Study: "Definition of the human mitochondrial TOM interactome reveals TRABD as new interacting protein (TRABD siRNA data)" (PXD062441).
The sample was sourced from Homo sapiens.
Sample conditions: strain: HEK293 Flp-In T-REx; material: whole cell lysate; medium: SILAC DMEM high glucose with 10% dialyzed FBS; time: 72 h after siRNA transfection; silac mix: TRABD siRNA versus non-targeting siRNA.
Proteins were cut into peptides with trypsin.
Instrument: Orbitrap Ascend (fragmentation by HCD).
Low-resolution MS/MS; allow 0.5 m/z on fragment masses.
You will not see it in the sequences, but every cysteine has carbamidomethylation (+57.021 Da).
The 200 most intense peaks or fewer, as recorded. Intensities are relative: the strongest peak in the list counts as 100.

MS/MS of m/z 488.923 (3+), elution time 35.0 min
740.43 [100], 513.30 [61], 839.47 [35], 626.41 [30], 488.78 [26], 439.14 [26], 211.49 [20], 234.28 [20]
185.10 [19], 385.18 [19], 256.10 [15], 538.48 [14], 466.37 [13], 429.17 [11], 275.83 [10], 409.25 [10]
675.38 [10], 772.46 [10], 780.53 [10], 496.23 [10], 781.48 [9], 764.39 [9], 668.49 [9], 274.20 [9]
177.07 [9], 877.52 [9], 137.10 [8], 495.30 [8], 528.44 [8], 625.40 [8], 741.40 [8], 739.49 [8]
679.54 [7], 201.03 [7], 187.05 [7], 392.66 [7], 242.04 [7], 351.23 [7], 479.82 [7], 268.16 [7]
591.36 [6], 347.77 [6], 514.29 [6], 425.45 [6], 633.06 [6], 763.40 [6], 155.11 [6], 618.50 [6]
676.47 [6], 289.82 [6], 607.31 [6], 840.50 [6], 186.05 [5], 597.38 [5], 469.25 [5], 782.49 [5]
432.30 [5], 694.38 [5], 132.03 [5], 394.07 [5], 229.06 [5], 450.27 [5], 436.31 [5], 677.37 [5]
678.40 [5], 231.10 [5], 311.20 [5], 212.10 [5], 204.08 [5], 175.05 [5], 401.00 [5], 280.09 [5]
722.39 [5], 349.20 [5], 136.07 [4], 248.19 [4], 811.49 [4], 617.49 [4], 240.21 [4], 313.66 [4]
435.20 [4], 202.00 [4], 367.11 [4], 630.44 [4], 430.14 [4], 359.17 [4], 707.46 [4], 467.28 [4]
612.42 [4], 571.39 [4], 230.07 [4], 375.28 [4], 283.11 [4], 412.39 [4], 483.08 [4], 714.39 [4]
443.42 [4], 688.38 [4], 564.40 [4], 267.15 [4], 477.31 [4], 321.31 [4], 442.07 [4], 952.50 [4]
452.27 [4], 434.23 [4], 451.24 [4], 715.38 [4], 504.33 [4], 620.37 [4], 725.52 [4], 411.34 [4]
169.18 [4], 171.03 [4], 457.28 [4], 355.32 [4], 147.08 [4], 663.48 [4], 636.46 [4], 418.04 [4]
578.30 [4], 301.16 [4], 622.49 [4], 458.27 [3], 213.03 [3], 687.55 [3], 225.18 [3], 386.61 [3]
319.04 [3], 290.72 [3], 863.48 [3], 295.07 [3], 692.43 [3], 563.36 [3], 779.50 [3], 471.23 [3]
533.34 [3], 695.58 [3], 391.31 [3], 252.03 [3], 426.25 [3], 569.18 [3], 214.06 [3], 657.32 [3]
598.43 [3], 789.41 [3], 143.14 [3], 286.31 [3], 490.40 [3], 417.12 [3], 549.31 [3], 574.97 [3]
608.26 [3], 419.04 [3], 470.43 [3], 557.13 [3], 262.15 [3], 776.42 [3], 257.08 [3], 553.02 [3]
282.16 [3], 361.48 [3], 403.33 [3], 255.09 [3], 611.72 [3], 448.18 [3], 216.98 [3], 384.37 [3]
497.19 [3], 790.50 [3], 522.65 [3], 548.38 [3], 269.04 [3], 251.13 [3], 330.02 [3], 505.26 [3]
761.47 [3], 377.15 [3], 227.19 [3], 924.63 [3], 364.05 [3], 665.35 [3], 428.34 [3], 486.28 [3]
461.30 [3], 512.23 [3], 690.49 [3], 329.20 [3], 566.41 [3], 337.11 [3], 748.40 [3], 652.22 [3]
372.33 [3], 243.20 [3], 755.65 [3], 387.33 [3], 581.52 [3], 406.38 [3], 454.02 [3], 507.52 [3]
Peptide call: R(+10)LEESDVLQEAR(+10)
Confidence: 0.99
Formula: C47[13C]12H101N11[15N]8O23; Share of listed intensity explained: 28%; Bonds covered: 8 of 11; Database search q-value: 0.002; Residues whose order the peaks leave open: R1-E3, S5-D6
Ion assignments: 185.10 = y1, 256.10 = y2, 385.18 = y3, 513.30 = y4, 626.41 = y5, 409.25 = b3, 538.48 = b4, 740.43 = b6, 839.47 = b7, 952.50 = b8, 495.30 = y4-18, 496.23 = y4-17, 497.19 = y4-17 iso1, 514.29 = y4 iso1, 741.40 = b6 iso1